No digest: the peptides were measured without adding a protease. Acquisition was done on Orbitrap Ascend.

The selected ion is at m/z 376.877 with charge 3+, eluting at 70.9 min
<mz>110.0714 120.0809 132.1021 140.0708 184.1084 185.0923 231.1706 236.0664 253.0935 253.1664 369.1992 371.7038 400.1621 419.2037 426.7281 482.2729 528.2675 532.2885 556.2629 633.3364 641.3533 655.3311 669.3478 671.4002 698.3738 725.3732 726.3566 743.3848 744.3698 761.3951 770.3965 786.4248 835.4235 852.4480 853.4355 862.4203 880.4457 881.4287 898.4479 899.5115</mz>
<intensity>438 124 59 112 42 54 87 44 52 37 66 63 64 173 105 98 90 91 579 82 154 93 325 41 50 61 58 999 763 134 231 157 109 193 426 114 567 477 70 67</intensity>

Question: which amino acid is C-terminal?
Residue: leucine or isoleucine (L/I).

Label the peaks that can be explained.
mz,ion
132.10,y1 +I
231.17,y2 +V
786.42,y6
899.51,y7 +I
761.40,b6
898.45,b7 +H
482.27,b4-NH3
743.38,b6-H2O
744.37,b6-NH3
880.45,b7-H2O
881.43,b7-NH3
253.09,internal DH
400.16,internal FDH
419.20,internal RFD
532.29,internal IRFD
556.26,internal RFDH
110.07,imm. H
120.08,imm. F

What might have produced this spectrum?
QTIRFDHVI
P(correct): 0.99

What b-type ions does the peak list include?
b6 and b7.

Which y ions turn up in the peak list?
y1, y2, y6 and y7.